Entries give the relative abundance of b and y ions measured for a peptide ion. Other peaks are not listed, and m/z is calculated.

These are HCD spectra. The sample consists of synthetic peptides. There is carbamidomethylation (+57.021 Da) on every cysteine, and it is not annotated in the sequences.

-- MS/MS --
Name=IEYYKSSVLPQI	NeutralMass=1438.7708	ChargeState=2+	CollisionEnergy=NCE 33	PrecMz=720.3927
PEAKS
#1 pk 132.102 17 y1
#2 pk 243.134 448 b2
#3 pk 260.160 137 y2
#4 pk 357.213 999 y3
#5 pk 406.197 182 b3
#6 pk 436.213 5 b7^2
#7 pk 470.297 83 y4
#8 pk 569.261 36 b4
#9 pk 697.356 33 b5
#10 pk 784.388 34 b6
#11 pk 871.420 24 b7
#12 pk 970.488 98 b8
#13 pk 1034.588 23 y9
#14 pk 1083.572 136 b9
#15 pk 1180.625 6 b10
#16 pk 1197.651 29 y10
#17 pk 1308.683 10 b11
#18 pk 1326.694 5 y11

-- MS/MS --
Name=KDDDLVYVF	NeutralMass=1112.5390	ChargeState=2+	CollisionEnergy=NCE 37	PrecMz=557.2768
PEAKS
#1 pk 166.086 999 y1
#2 pk 244.129 141 b2
#3 pk 265.155 219 y2
#4 pk 359.156 152 b3
#5 pk 474.183 260 b4
#6 pk 587.267 380 b5
#7 pk 686.336 950 b6
#8 pk 849.399 439 b7
#9 pk 948.467 44 b8

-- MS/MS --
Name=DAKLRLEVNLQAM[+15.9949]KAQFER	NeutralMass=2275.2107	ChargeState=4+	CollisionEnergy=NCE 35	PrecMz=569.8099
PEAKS
#1 pk 175.119 772 y1
#2 pk 187.071 290 b2
#3 pk 226.119 49 y3^2
#4 pk 290.148 15 y4^2
#5 pk 292.679 135 b5^2
#6 pk 304.162 139 y2
#7 pk 315.166 36 b3
#8 pk 325.666 36 y5^2
#9 pk 349.221 40 b6^2
#10 pk 384.896 9 b10^3
#11 pk 389.714 312 y6^2
#12 pk 413.217 32 y10^3
#13 pk 413.743 318 b7^2
#14 pk 427.582 30 b11^3
#15 pk 428.250 86 b4
#16 pk 451.230 409 y3
#17 pk 451.231 409 y11^3
#18 pk 463.232 128 y7^2
#19 pk 463.277 181 b8^2
#20 pk 498.750 427 y8^2
#21 pk 520.298 562 b9^2
#22 pk 562.779 187 y9^2
#23 pk 566.650 43 b15^3
#24 pk 576.840 312 b10^2
#25 pk 579.289 661 y4
#26 pk 584.352 70 b5
#27 pk 616.996 68 y15^3
#28 pk 619.322 176 y10^2
#29 pk 640.870 181 b11^2
#30 pk 650.326 999 y5
#31 pk 654.691 316 y16^3
#32 pk 676.388 427 b12^2
#33 pk 697.389 307 y17^3
#34 pk 701.374 19 b18^3
#35 pk 721.069 39 y18^3
#36 pk 725.877 39 y12^2
#37 pk 749.906 52 b13^2
#38 pk 778.421 310 y6
#39 pk 826.478 120 b7
#40 pk 996.493 70 y8
#41 pk 1039.589 87 b9

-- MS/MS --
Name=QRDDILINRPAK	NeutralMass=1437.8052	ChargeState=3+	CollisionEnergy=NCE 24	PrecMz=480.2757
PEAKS
#1 pk 147.113 124 y1
#2 pk 218.150 10 y2
#3 pk 258.114 105 b4^2
#4 pk 293.177 39 y5^2
#5 pk 314.656 85 b5^2
#6 pk 315.203 75 y3
#7 pk 349.719 225 y6^2
#8 pk 371.198 93 b6^2
#9 pk 400.194 19 b3
#10 pk 406.261 238 y7^2
#11 pk 427.740 10 b7^2
#12 pk 462.803 247 y8^2
#13 pk 471.304 39 y4
#14 pk 515.221 464 b4
#15 pk 562.812 140 b9^2
#16 pk 577.830 34 y10^2
#17 pk 585.347 786 y5
#18 pk 628.305 999 b5
#19 pk 646.857 407 b11^2
#20 pk 698.431 770 y6
#21 pk 741.389 649 b6
#22 pk 811.515 127 y7
#23 pk 854.473 34 b7

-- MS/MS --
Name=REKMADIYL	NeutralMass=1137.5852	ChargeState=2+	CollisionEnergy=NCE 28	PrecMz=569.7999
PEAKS
#1 pk 132.102 126 y1
#2 pk 286.151 38 b2
#3 pk 295.165 876 y2
#4 pk 308.665 20 b5^2
#5 pk 366.179 340 b6^2
#6 pk 408.249 21 y3
#7 pk 414.246 37 b3
#8 pk 422.721 664 b7^2
#9 pk 504.253 450 b8^2
#10 pk 545.286 78 b4
#11 pk 616.324 171 b5
#12 pk 731.350 928 b6
#13 pk 844.435 999 b7
#14 pk 1007.498 197 b8

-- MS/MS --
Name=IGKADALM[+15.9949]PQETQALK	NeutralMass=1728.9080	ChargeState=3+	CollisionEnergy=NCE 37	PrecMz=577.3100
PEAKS
#1 pk 147.113 308 y1
#2 pk 171.113 64 b2
#3 pk 260.197 135 y2
#4 pk 278.658 33 b6^2
#5 pk 299.208 54 b3
#6 pk 331.234 120 y3
#7 pk 370.245 79 b4
#8 pk 457.751 292 y8^2
#9 pk 459.293 96 y4
#10 pk 485.272 150 b5
#11 pk 521.273 25 b10^2
#12 pk 531.268 24 y9^2
#13 pk 556.309 600 b6
#14 pk 560.340 228 y5
#15 pk 669.393 763 b7
#16 pk 689.383 300 y6
#17 pk 816.428 99 b8
#18 pk 817.441 189 y7
#19 pk 914.494 999 y8

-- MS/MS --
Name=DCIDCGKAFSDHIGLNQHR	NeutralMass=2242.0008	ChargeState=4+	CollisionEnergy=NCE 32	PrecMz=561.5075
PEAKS
#1 pk 175.119 106 y1
#2 pk 276.065 539 b2
#3 pk 277.643 11 y4^2
#4 pk 312.178 40 y2
#5 pk 362.696 48 y6^2
#6 pk 389.149 59 b3
#7 pk 419.238 103 y7^2
#8 pk 440.236 45 y3
#9 pk 465.569 12 y12^3
#10 pk 469.520 21 b12^3
#11 pk 487.768 134 y8^2
#12 pk 504.176 14 b4
#13 pk 508.267 18 y13^3
#14 pk 527.274 44 y14^3
#15 pk 545.281 37 y9^2
#16 pk 554.279 111 y4
#17 pk 580.618 319 y15^3
#18 pk 588.797 64 y10^2
#19 pk 618.960 737 y16^3
#20 pk 656.655 999 y17^3
#21 pk 662.331 144 y11^2
#22 pk 667.363 58 y5
#23 pk 697.850 245 y12^2
#24 pk 709.999 55 y18^3
#25 pk 724.385 613 y6
#26 pk 761.897 39 y13^2
#27 pk 790.408 115 y14^2
#28 pk 837.469 122 y7
#29 pk 870.423 57 y15^2
#30 pk 927.937 45 y16^2

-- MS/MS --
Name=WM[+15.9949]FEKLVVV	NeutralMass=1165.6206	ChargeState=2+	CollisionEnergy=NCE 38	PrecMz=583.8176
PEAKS
#1 pk 118.086 592 y1
#2 pk 217.155 999 y2
#3 pk 334.122 879 b2
#4 pk 481.190 381 b3
#5 pk 610.233 493 b4
#6 pk 851.412 822 b6
#7 pk 950.480 334 b7

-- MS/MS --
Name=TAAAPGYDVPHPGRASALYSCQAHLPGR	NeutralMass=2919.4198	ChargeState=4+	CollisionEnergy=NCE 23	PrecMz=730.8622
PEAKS
#1 pk 173.092 134 b2
#2 pk 175.119 15 y1
#3 pk 244.129 333 b3
#4 pk 315.166 187 b4
#5 pk 329.193 46 y3
#6 pk 412.219 7 b5
#7 pk 442.277 27 y4
#8 pk 579.336 18 y5
#9 pk 594.783 9 y10^2
#10 pk 614.313 24 y17^3
#11 pk 632.304 5 b7
#12 pk 650.373 10 y6
#13 pk 659.999 9 y18^3
#14 pk 692.350 85 y19^3
#15 pk 725.373 63 y20^3
#16 pk 730.359 20 y13^2
#17 pk 731.365 679 b15^2
#18 pk 763.715 47 y21^3
#19 pk 810.400 6 b17^2
#20 pk 818.069 25 y22^3
#21 pk 837.077 59 y23^3
#22 pk 864.752 15 b25^3
#23 pk 869.428 999 y24^3
#24 pk 872.439 6 y16^2
#25 pk 893.107 82 y25^3
#26 pk 916.786 129 y26^3
#27 pk 920.965 17 y17^2
#28 pk 938.463 14 y8
#29 pk 940.465 9 y27^3
#30 pk 991.990 9 b20^2
#31 pk 1025.495 11 y9
#32 pk 1038.021 96 y19^2
#33 pk 1087.555 17 y20^2
#34 pk 1188.558 6 y10

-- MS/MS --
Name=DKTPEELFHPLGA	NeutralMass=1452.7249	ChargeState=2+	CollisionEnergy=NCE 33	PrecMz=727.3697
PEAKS
#1 pk 147.076 25 y2
#2 pk 244.129 999 b2
#3 pk 260.160 78 y3
#4 pk 345.177 857 b3
#5 pk 357.213 651 y4
#6 pk 442.230 8 b4
#7 pk 442.237 8 y8^2
#8 pk 494.272 236 y5
#9 pk 549.267 49 b9^2
#10 pk 555.285 211 y10^2
#11 pk 571.272 25 b5
#12 pk 597.793 16 b10^2
#13 pk 605.809 61 y11^2
#14 pk 641.341 100 y6
#15 pk 654.335 18 b11^2
#16 pk 669.856 7 y12^2
#17 pk 813.399 13 b7
#18 pk 883.467 86 y8
#19 pk 960.467 26 b8
#20 pk 1012.510 68 y9
#21 pk 1097.526 67 b9
#22 pk 1109.563 574 y10
#23 pk 1210.610 90 y11